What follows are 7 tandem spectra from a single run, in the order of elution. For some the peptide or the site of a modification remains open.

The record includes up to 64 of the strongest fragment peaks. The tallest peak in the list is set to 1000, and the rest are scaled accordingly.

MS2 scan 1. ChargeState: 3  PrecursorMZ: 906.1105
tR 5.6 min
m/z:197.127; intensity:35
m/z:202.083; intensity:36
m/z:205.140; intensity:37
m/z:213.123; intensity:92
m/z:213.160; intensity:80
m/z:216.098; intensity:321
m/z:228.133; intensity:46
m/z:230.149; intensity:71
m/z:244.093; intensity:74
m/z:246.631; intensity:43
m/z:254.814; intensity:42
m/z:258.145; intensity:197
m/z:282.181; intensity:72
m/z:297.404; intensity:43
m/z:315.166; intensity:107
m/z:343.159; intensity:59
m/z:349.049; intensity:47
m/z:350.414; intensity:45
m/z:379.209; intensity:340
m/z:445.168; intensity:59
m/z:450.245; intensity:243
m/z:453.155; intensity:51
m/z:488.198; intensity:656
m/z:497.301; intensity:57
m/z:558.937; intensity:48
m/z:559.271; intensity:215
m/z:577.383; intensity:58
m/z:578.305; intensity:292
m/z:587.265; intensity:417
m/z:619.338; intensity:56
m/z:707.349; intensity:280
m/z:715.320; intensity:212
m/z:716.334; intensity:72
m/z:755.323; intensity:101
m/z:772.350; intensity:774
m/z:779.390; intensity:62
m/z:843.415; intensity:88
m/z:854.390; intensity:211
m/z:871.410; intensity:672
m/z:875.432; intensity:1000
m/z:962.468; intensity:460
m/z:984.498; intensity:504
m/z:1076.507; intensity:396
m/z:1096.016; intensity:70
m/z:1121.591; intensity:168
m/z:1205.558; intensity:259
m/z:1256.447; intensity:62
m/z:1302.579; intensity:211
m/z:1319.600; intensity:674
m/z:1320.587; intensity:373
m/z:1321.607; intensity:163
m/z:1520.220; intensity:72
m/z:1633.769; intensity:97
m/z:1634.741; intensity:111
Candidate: [+57.0215]-LSDDVQGVLVSQVNENSPAEQAGFR
Match confidence: likely, 70%
Alternatives: n/a
Neutral mass: 2715.310 Da
Interpreted peaks:
m/z:197.127; intensity:35; label:unassigned
m/z:202.083; intensity:36; label:internal-NS
m/z:205.140; intensity:37; label:unassigned
m/z:213.123; intensity:92; label:unassigned
m/z:213.160; intensity:80; label:internal-VL
m/z:216.098; intensity:321; label:internal-SQ
m/z:228.133; intensity:46; label:internal-VQ
m/z:230.149; intensity:71; label:a2
m/z:244.093; intensity:74; label:internal-NE
m/z:246.631; intensity:43; label:unassigned
m/z:254.814; intensity:42; label:unassigned
m/z:258.145; intensity:197; label:b2
m/z:282.181; intensity:72; label:unassigned
m/z:297.404; intensity:43; label:unassigned
m/z:315.166; intensity:107; label:internal-VSQ
m/z:343.159; intensity:59; label:internal-DVQ
m/z:349.049; intensity:47; label:unassigned
m/z:350.414; intensity:45; label:unassigned
m/z:379.209; intensity:340; label:y3
m/z:445.168; intensity:59; label:internal-NENS
m/z:450.245; intensity:243; label:y4
m/z:453.155; intensity:51; label:unassigned
m/z:488.198; intensity:656; label:b4
m/z:497.301; intensity:57; label:unassigned
m/z:558.937; intensity:48; label:unassigned
m/z:559.271; intensity:215; label:a5
m/z:577.383; intensity:58; label:unassigned
m/z:578.305; intensity:292; label:y5
m/z:587.265; intensity:417; label:b5
m/z:619.338; intensity:56; label:unassigned
m/z:707.349; intensity:280; label:y6
m/z:715.320; intensity:212; label:b6
m/z:716.334; intensity:72; label:b6 isotope
m/z:755.323; intensity:101; label:b7-NH3
m/z:772.350; intensity:774; label:b7
m/z:779.390; intensity:62; label:unassigned
m/z:843.415; intensity:88; label:a8
m/z:854.390; intensity:211; label:b8-NH3
m/z:871.410; intensity:672; label:b8
m/z:875.432; intensity:1000; label:y8
m/z:962.468; intensity:460; label:y9
m/z:984.498; intensity:504; label:b9
m/z:1076.507; intensity:396; label:y10
m/z:1096.016; intensity:70; label:unassigned
m/z:1121.591; intensity:168; label:unassigned
m/z:1205.558; intensity:259; label:y11
m/z:1256.447; intensity:62; label:unassigned
m/z:1302.579; intensity:211; label:y12-NH3
m/z:1319.600; intensity:674; label:y12
m/z:1320.587; intensity:373; label:y12 isotope
m/z:1321.607; intensity:163; label:y12 2nd isotope
m/z:1520.220; intensity:72; label:unassigned
m/z:1633.769; intensity:97; label:y15
m/z:1634.741; intensity:111; label:unassigned

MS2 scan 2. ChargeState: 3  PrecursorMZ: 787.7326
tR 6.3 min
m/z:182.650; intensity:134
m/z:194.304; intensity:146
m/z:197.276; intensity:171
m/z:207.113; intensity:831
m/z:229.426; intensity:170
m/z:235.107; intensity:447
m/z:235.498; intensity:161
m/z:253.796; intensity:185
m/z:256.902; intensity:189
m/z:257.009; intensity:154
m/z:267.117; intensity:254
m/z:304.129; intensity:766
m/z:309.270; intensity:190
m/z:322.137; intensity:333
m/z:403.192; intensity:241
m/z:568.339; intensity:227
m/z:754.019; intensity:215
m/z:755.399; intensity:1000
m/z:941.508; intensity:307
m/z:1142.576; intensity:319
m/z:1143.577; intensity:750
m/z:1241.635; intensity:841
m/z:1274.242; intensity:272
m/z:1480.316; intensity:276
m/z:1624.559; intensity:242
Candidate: AYSVIEESQIVNSSVGPFAHAR
Match confidence: very likely, 90%
Alternatives: n/a
Modifications: none | From protein: Bifunctional protein GlmU (glmU, O25393) | Species: Helicobacter pylori | Neutral mass: 2360.176 Da
Interpreted peaks:
m/z:182.650; intensity:134; label:unassigned
m/z:194.304; intensity:146; label:unassigned
m/z:197.276; intensity:171; label:unassigned
m/z:207.113; intensity:831; label:a2
m/z:229.426; intensity:170; label:unassigned
m/z:235.107; intensity:447; label:b2
m/z:235.498; intensity:161; label:unassigned
m/z:253.796; intensity:185; label:unassigned
m/z:256.902; intensity:189; label:unassigned
m/z:257.009; intensity:154; label:unassigned
m/z:267.117; intensity:254; label:unassigned
m/z:304.129; intensity:766; label:b3-H2O
m/z:309.270; intensity:190; label:unassigned
m/z:322.137; intensity:333; label:b3
m/z:403.192; intensity:241; label:b4-H2O
m/z:568.339; intensity:227; label:unassigned
m/z:754.019; intensity:215; label:unassigned
m/z:755.399; intensity:1000; label:y7
m/z:941.508; intensity:307; label:y9
m/z:1142.576; intensity:319; label:y11
m/z:1143.577; intensity:750; label:unassigned
m/z:1241.635; intensity:841; label:y12
m/z:1274.242; intensity:272; label:unassigned
m/z:1480.316; intensity:276; label:unassigned
m/z:1624.559; intensity:242; label:unassigned

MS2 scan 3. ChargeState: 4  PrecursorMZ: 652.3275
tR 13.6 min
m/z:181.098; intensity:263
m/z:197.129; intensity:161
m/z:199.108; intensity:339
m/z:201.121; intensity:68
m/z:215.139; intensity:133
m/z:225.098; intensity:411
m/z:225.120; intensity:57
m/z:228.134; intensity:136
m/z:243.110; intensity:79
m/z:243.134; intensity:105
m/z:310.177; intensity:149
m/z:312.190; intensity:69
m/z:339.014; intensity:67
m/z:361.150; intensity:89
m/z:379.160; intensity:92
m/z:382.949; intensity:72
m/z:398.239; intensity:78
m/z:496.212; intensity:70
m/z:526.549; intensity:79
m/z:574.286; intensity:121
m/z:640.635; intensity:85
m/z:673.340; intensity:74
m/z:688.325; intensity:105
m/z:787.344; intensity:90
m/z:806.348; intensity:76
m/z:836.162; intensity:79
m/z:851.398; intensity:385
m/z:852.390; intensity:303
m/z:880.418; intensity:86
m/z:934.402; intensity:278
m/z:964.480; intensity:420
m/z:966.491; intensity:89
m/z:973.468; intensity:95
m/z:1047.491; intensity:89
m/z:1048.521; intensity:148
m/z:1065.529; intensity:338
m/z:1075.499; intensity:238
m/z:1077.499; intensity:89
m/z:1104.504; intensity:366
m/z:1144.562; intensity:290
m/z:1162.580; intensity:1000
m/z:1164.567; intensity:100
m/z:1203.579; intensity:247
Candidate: SHN[+0.9840]QHSIEIGVQIPTIYNTYYK
Match confidence: likely, 80%
Alternatives: SHNQ[+0.9840]HSIEIGVQIPTIYNTYYK (long shot, 15%)
The fragments leave the site open.
Neutral mass: 2605.281 Da
Interpreted peaks, taking the likeliest candidate:
m/z:181.098; intensity:263; label:internal-PT-H2O
m/z:197.129; intensity:161; label:internal-TI-H2O
m/z:199.108; intensity:339; label:internal-PT
m/z:201.121; intensity:68; label:internal-SI
m/z:215.139; intensity:133; label:internal-TI
m/z:225.098; intensity:411; label:b2
m/z:225.120; intensity:57; label:internal-IE-H2O
m/z:228.134; intensity:136; label:internal-VQ
m/z:243.110; intensity:79; label:unassigned
m/z:243.134; intensity:105; label:internal-IE
m/z:310.177; intensity:149; label:y2
m/z:312.190; intensity:69; label:internal-IPT
m/z:339.014; intensity:67; label:unassigned
m/z:361.150; intensity:89; label:internal-YNT-H2O
m/z:379.160; intensity:92; label:internal-YNT
m/z:382.949; intensity:72; label:unassigned
m/z:398.239; intensity:78; label:internal-IGVQ
m/z:496.212; intensity:70; label:unassigned
m/z:526.549; intensity:79; label:unassigned
m/z:574.286; intensity:121; label:y4
m/z:640.635; intensity:85; label:unassigned
m/z:673.340; intensity:74; label:unassigned
m/z:688.325; intensity:105; label:y5
m/z:787.344; intensity:90; label:b7-H2O
m/z:806.348; intensity:76; label:unassigned
m/z:836.162; intensity:79; label:unassigned
m/z:851.398; intensity:385; label:y6
m/z:852.390; intensity:303; label:y6 isotope
m/z:880.418; intensity:86; label:unassigned
m/z:934.402; intensity:278; label:b8
m/z:964.480; intensity:420; label:y7
m/z:966.491; intensity:89; label:unassigned
m/z:973.468; intensity:95; label:unassigned
m/z:1047.491; intensity:89; label:b9
m/z:1048.521; intensity:148; label:unassigned
m/z:1065.529; intensity:338; label:y8
m/z:1075.499; intensity:238; label:unassigned
m/z:1077.499; intensity:89; label:unassigned
m/z:1104.504; intensity:366; label:b10
m/z:1144.562; intensity:290; label:y9-H2O
m/z:1162.580; intensity:1000; label:y9
m/z:1164.567; intensity:100; label:unassigned
m/z:1203.579; intensity:247; label:b11

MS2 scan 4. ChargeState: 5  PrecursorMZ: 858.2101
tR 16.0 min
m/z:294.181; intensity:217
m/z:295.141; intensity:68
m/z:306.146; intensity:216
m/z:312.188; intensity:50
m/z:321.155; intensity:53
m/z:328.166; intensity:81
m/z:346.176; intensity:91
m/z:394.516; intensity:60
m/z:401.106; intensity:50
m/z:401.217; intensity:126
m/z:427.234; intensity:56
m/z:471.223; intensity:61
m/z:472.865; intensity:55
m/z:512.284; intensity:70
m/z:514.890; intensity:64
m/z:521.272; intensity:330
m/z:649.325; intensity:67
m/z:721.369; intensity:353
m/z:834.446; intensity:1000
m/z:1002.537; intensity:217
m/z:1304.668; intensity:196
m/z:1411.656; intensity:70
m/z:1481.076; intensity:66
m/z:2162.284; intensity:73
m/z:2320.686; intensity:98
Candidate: VAGEHNILPASTNPTIPFTVNTEAEHMDMLM[+15.9949]VC[+57.0215]HHLDK via the M+1 peak
Match confidence: long shot, 20%
Alternatives: VAGEHNILPASTNPTIPFTVNTEAEHMDM[+15.9949]LMVC[+57.0215]HHLDK via the M+1 peak (long shot, 20%); VAGEHNILPASTNPTIPFTVNTEAEHM[+15.9949]DMLMVC[+57.0215]HHLDK via the M+1 peak (long shot, 15%)
The fragments leave the site open.
Neutral mass: 4286.014 Da (M+1 peak)
Interpreted peaks, taking the likeliest candidate:
m/z:294.181; intensity:217; label:internal-PTI-H2O
m/z:295.141; intensity:68; label:unassigned
m/z:306.146; intensity:216; label:unassigned
m/z:312.188; intensity:50; label:internal-PTI
m/z:321.155; intensity:53; label:unassigned
m/z:328.166; intensity:81; label:internal-PFT-H2O
m/z:346.176; intensity:91; label:internal-PFT
m/z:394.516; intensity:60; label:unassigned
m/z:401.106; intensity:50; label:unassigned
m/z:401.217; intensity:126; label:unassigned
m/z:427.234; intensity:56; label:unassigned
m/z:471.223; intensity:61; label:internal-PASTN
m/z:472.865; intensity:55; label:unassigned
m/z:512.284; intensity:70; label:y4
m/z:514.890; intensity:64; label:unassigned
m/z:521.272; intensity:330; label:unassigned
m/z:649.325; intensity:67; label:unassigned
m/z:721.369; intensity:353; label:b7
m/z:834.446; intensity:1000; label:b8
m/z:1002.537; intensity:217; label:b10
m/z:1304.668; intensity:196; label:b13
m/z:1411.656; intensity:70; label:unassigned
m/z:1481.076; intensity:66; label:unassigned
m/z:2162.284; intensity:73; label:unassigned
m/z:2320.686; intensity:98; label:unassigned

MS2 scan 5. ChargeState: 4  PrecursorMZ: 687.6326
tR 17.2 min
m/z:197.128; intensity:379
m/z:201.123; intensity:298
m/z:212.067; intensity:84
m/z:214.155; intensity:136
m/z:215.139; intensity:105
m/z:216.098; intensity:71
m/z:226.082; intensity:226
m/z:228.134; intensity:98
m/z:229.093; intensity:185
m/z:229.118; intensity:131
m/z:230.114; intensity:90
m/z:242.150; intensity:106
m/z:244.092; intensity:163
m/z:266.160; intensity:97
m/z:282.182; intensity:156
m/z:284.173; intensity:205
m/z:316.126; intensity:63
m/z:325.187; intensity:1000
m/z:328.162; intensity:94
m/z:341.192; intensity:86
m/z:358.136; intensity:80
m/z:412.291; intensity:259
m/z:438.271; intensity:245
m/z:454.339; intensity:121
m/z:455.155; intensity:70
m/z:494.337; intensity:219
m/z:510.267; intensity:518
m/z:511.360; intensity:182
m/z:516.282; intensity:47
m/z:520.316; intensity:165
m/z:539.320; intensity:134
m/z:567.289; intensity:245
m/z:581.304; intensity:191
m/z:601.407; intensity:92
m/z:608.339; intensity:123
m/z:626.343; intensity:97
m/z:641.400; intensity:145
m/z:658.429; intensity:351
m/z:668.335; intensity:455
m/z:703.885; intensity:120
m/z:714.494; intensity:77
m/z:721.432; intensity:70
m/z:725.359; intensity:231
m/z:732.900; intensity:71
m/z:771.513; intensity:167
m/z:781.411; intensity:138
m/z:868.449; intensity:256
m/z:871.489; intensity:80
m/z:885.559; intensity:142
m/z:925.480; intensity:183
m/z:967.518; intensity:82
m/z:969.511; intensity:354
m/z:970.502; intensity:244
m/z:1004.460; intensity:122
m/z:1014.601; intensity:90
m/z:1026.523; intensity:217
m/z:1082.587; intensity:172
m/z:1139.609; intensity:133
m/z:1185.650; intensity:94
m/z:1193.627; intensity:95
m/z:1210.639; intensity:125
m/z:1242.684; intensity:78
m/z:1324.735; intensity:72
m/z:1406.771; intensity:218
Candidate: [+57.0215]-KLIVFLNENNVPVQLTSISAPEHK
Match confidence: likely, 70%
Alternatives: n/a
Neutral mass: 2746.501 Da
Interpreted peaks:
m/z:197.128; intensity:379; label:internal-VP
m/z:201.123; intensity:298; label:internal-SI
m/z:212.067; intensity:84; label:unassigned
m/z:214.155; intensity:136; label:internal-QL-CO
m/z:215.139; intensity:105; label:internal-LT
m/z:216.098; intensity:71; label:internal-NE-CO
m/z:226.082; intensity:226; label:internal-NE-H2O
m/z:228.134; intensity:98; label:internal-LN
m/z:229.093; intensity:185; label:internal-NN
m/z:229.118; intensity:131; label:unassigned
m/z:230.114; intensity:90; label:unassigned
m/z:242.150; intensity:106; label:internal-QL
m/z:244.092; intensity:163; label:internal-NE
m/z:266.160; intensity:97; label:y2-H2O
m/z:282.182; intensity:156; label:b2-NH3
m/z:284.173; intensity:205; label:y2
m/z:316.126; intensity:63; label:unassigned
m/z:325.187; intensity:1000; label:internal-PVQ
m/z:328.162; intensity:94; label:internal-NNV
m/z:341.192; intensity:86; label:unassigned
m/z:358.136; intensity:80; label:internal-NEN
m/z:412.291; intensity:259; label:b3
m/z:438.271; intensity:245; label:internal-PVQL
m/z:454.339; intensity:121; label:unassigned
m/z:455.155; intensity:70; label:unassigned
m/z:494.337; intensity:219; label:b4-NH3
m/z:510.267; intensity:518; label:y4
m/z:511.360; intensity:182; label:b4
m/z:516.282; intensity:47; label:unassigned
m/z:520.316; intensity:165; label:unassigned
m/z:539.320; intensity:134; label:internal-PVQLT
m/z:567.289; intensity:245; label:unassigned
m/z:581.304; intensity:191; label:y5
m/z:601.407; intensity:92; label:unassigned
m/z:608.339; intensity:123; label:unassigned
m/z:626.343; intensity:97; label:internal-PVQLTS
m/z:641.400; intensity:145; label:b5-NH3
m/z:658.429; intensity:351; label:b5
m/z:668.335; intensity:455; label:y6
m/z:703.885; intensity:120; label:y13++
m/z:714.494; intensity:77; label:unassigned
m/z:721.432; intensity:70; label:unassigned
m/z:725.359; intensity:231; label:unassigned
m/z:732.900; intensity:71; label:unassigned
m/z:771.513; intensity:167; label:b6
m/z:781.411; intensity:138; label:y7
m/z:868.449; intensity:256; label:y8
m/z:871.489; intensity:80; label:unassigned
m/z:885.559; intensity:142; label:b7
m/z:925.480; intensity:183; label:unassigned
m/z:967.518; intensity:82; label:unassigned
m/z:969.511; intensity:354; label:y9
m/z:970.502; intensity:244; label:y9 isotope
m/z:1004.460; intensity:122; label:unassigned
m/z:1014.601; intensity:90; label:b8
m/z:1026.523; intensity:217; label:unassigned
m/z:1082.587; intensity:172; label:y10
m/z:1139.609; intensity:133; label:unassigned
m/z:1185.650; intensity:94; label:unassigned
m/z:1193.627; intensity:95; label:y11-NH3
m/z:1210.639; intensity:125; label:y11
m/z:1242.684; intensity:78; label:b10
m/z:1324.735; intensity:72; label:b11-NH3
m/z:1406.771; intensity:218; label:y13

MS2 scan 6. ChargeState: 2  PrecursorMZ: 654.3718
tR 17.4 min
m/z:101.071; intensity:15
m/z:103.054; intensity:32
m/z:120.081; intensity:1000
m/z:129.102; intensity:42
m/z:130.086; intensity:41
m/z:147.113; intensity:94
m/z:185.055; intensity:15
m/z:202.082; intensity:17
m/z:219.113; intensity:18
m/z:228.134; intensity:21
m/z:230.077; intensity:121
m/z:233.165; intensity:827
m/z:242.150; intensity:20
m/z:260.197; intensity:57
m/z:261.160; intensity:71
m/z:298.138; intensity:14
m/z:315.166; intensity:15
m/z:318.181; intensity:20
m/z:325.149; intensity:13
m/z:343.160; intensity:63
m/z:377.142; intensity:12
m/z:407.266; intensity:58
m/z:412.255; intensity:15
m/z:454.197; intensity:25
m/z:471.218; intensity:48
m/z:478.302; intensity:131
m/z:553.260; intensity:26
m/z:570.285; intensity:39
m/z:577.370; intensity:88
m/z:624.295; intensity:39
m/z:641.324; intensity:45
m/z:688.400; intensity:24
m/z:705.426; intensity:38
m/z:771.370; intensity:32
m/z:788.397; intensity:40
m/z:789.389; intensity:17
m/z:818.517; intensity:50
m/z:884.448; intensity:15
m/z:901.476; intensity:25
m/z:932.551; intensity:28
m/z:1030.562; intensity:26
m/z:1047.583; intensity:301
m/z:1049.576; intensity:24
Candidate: FIN[+0.9840]NLQVAFLK
Match confidence: long shot, 30%
Alternatives: FIN[+0.9840]NLQVAFIK (long shot, 30%); FIN[+0.9840]NIQVAFLK (long shot, 30%)
These differ only by I and L, which have the same mass.
Neutral mass: 1306.729 Da
Interpreted peaks, taking the likeliest candidate:
m/z:101.071; intensity:15; label:immonium Q
m/z:103.054; intensity:32; label:unassigned
m/z:120.081; intensity:1000; label:immonium F
m/z:129.102; intensity:42; label:y1-H2O
m/z:130.086; intensity:41; label:y1-NH3
m/z:147.113; intensity:94; label:y1
m/z:185.055; intensity:15; label:unassigned
m/z:202.082; intensity:17; label:internal-N[+0.9840]N-CO
m/z:219.113; intensity:18; label:internal-AF
m/z:228.134; intensity:21; label:internal-NL
m/z:230.077; intensity:121; label:internal-N[+0.9840]N
m/z:233.165; intensity:827; label:a2
m/z:242.150; intensity:20; label:internal-LQ
m/z:260.197; intensity:57; label:y2
m/z:261.160; intensity:71; label:b2
m/z:298.138; intensity:14; label:unassigned
m/z:315.166; intensity:15; label:unassigned
m/z:318.181; intensity:20; label:internal-VAF
m/z:325.149; intensity:13; label:unassigned
m/z:343.160; intensity:63; label:internal-IN[+0.9840]N
m/z:377.142; intensity:12; label:unassigned
m/z:407.266; intensity:58; label:y3
m/z:412.255; intensity:15; label:internal-LQVA
m/z:454.197; intensity:25; label:unassigned
m/z:471.218; intensity:48; label:internal-N[+0.9840]NLQ
m/z:478.302; intensity:131; label:y4
m/z:553.260; intensity:26; label:unassigned
m/z:570.285; intensity:39; label:unassigned
m/z:577.370; intensity:88; label:y5
m/z:624.295; intensity:39; label:unassigned
m/z:641.324; intensity:45; label:unassigned
m/z:688.400; intensity:24; label:y6-NH3
m/z:705.426; intensity:38; label:y6
m/z:771.370; intensity:32; label:unassigned
m/z:788.397; intensity:40; label:unassigned
m/z:789.389; intensity:17; label:unassigned
m/z:818.517; intensity:50; label:y7
m/z:884.448; intensity:15; label:b8-NH3
m/z:901.476; intensity:25; label:b8
m/z:932.551; intensity:28; label:y8
m/z:1030.562; intensity:26; label:unassigned
m/z:1047.583; intensity:301; label:y9
m/z:1049.576; intensity:24; label:unassigned

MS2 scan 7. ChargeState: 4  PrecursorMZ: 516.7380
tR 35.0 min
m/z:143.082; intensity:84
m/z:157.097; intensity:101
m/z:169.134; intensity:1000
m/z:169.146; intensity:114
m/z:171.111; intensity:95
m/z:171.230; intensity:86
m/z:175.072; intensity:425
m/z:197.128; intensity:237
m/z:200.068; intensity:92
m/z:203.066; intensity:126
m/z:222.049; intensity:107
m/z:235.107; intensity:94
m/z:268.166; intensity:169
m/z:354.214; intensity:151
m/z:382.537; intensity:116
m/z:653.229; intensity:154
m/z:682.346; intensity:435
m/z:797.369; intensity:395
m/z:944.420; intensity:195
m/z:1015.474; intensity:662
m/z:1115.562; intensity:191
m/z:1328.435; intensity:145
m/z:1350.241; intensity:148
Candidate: DSMGDFLSPVAFDFH[+57.0215]HGK
Match confidence: long shot, 20%
Alternatives: DSMGDFLSPVAFDFHH[+57.0215]GK (long shot, 20%)
The fragments leave the site open.
Neutral mass: 2062.923 Da
Interpreted peaks, taking the likeliest candidate:
m/z:143.082; intensity:84; label:unassigned
m/z:157.097; intensity:101; label:unassigned
m/z:169.134; intensity:1000; label:internal-PV-CO
m/z:169.146; intensity:114; label:unassigned
m/z:171.111; intensity:95; label:internal-VA
m/z:171.230; intensity:86; label:unassigned
m/z:175.072; intensity:425; label:a2
m/z:197.128; intensity:237; label:internal-PV
m/z:200.068; intensity:92; label:unassigned
m/z:203.066; intensity:126; label:b2
m/z:222.049; intensity:107; label:unassigned
m/z:235.107; intensity:94; label:unassigned
m/z:268.166; intensity:169; label:internal-PVA
m/z:354.214; intensity:151; label:unassigned
m/z:382.537; intensity:116; label:unassigned
m/z:653.229; intensity:154; label:b6
m/z:682.346; intensity:435; label:y5
m/z:797.369; intensity:395; label:y6
m/z:944.420; intensity:195; label:y7
m/z:1015.474; intensity:662; label:y8
m/z:1115.562; intensity:191; label:unassigned
m/z:1328.435; intensity:145; label:unassigned
m/z:1350.241; intensity:148; label:unassigned

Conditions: Recorded for this sample: organism: Helicobacter pylori. The digest was prepared with trypsin.